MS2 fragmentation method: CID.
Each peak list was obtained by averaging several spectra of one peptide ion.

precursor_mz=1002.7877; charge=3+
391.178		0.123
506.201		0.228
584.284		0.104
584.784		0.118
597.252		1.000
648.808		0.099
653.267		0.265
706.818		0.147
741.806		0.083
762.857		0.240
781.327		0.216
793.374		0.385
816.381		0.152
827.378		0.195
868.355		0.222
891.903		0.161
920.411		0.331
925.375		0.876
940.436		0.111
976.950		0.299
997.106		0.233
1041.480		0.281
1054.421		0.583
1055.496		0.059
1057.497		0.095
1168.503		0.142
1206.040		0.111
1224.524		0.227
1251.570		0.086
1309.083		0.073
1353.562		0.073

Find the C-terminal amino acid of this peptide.
K, that is, lysine.

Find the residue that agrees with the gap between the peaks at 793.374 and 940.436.
Gap: 147.062 | Match: phenylalanine (F) | Residue mass: 147.068

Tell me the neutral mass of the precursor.
3005.341 Da; that is (m/z − 1.00728) times 3.

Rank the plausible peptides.
HADSSVPVFNLEDIEEGIEGSQFDDEK (99%)

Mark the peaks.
{"y3": 391.18, "y4": 506.20, "b11²⁺": 584.28, "b11²⁺ M+1": 584.78, "b6": 597.25, "b12²⁺": 648.81, "y5": 653.27, "y13²⁺": 741.81, "b14²⁺": 762.86, "y6": 781.33, "b8": 793.37, "b15²⁺": 827.38, "y7": 868.36, "b16²⁺": 891.90, "b17²⁺": 920.41, "y8": 925.38, "b9": 940.44, "b18²⁺": 976.95, "precursor-NH3³⁺": 997.11, "b19²⁺": 1041.48, "y9": 1054.42, "b22-H2O²⁺": 1168.50, "y11": 1224.52, "y12": 1353.56}

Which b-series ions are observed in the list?
b6, b8, b9, b11, b12, b14, b15, b16, b17, b18 and b19.

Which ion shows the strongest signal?
The peak at m/z 597.252 is the ion b6, which here means the first 6 residues (HADSSV), charge 1+.